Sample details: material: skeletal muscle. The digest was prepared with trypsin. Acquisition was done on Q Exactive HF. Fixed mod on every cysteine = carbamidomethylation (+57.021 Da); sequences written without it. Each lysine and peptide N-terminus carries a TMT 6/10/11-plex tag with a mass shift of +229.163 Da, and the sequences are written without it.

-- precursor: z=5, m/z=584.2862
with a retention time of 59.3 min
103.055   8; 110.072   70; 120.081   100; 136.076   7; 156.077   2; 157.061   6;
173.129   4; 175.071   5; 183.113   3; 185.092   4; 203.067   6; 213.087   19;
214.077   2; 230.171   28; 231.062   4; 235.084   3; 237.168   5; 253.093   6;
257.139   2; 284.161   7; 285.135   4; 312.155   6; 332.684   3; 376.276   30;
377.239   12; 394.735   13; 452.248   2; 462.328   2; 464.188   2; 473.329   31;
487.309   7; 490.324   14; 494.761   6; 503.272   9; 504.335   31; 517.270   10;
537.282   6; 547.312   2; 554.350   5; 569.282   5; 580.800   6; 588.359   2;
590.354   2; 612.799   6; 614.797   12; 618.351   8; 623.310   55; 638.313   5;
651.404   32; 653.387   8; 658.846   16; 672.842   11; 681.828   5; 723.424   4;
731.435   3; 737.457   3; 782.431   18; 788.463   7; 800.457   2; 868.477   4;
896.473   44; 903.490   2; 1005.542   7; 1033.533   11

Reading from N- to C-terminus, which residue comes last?
It is lysine (K).

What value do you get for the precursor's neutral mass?
2916.395 Da, obtained as 5 × (m/z − 1.00728).

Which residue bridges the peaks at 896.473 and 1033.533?
Peak-to-peak difference 137.060; matches histidine (H), residue mass 137.059.

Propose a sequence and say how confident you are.
FIYENHPDVFSDSSM(+15.99)DHFQK
Probability correct: 99%
Could also be: none found

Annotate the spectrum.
{"110.072": "immonium H", "120.081": "immonium F", "136.076": "immonium Y", "157.061": "internal SS-H2O", "175.071": "internal SS", "185.092": "internal PD-CO", "203.067": "internal SD", "213.087": "internal PD", "230.171": "tag ion", "253.093": "internal DH", "257.139": "internal HF-CO", "285.135": "internal HF", "312.155": "internal PDV", "376.276": "y1+", "377.239": "b1+", "394.735": "y4++", "452.248": "y5++", "462.328": "a2+", "464.188": "internal NHPD", "487.309": "y2-NH3+", "490.324": "b2+", "504.335": "y2+", "517.270": "b6++", "537.282": "y7-CH4SO++", "569.282": "y7++", "580.800": "y8-CH4SO++", "612.799": "y8++", "614.797": "b8-NH3++", "623.310": "b8++", "651.404": "y3+", "653.387": "b3+", "672.842": "b9++", "782.431": "b4+", "788.463": "y4+", "868.477": "a5+", "896.473": "b5+", "903.490": "y5+", "1005.542": "a6+", "1033.533": "b6+"}